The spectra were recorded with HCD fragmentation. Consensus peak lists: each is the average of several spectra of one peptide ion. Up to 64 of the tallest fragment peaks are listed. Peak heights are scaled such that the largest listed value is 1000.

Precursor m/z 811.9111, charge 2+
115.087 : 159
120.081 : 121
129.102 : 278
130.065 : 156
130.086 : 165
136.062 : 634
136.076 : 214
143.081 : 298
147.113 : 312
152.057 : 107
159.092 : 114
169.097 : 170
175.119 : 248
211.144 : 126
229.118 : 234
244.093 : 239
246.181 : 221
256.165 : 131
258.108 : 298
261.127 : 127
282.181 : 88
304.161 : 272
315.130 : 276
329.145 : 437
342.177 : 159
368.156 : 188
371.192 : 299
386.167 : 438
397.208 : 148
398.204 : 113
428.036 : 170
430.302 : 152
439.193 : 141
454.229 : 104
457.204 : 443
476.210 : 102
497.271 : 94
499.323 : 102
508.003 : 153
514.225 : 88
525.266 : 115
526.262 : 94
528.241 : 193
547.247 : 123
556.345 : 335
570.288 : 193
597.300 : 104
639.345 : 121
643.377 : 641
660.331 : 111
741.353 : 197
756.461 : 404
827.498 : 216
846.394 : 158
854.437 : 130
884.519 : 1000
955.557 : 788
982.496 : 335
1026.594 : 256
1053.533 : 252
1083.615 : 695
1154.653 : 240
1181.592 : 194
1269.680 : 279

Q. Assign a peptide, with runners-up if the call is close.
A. AAIDAGAAGAISGS[+79.9663]AIVK
Posterior probability: 99%

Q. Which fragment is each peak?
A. 115.087: a2, 129.102: y1-H2O, 130.086: y1-NH3, 143.081: b2, 147.113: y1, 229.118: ID internal, 244.093: DAG internal, 246.181: y2, 256.165: b3, 315.130: DAGA internal, 371.192: b4, 430.302: y4, 499.323: y5-H3PO4, 556.345: y6-H3PO4, 570.288: b7, 597.300: y5, 643.377: y7-H3PO4, 741.353: y7, 756.461: y8-H3PO4, 827.498: y9-H3PO4, 854.437: y8, 884.519: y10-H3PO4, 955.557: y11-H3PO4, 982.496: y10, 1026.594: y12-H3PO4, 1053.533: y11, 1083.615: y13-H3PO4, 1154.653: y14-H3PO4, 1181.592: y13, 1269.680: y15-H3PO4

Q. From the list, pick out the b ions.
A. b2, b3, b4 and b7.

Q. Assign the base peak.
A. m/z 884.519 represents y10-H3PO4, namely the last 10 residues (GAISGSAIVK), charge 1+ after loss of phosphoric acid.

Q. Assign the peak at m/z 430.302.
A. m/z 430.302, ion y4, the last 4 residues (AIVK), charge 1+.

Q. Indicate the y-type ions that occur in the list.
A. y1, y2, y4, y5, y7, y8, y10, y11 and y13.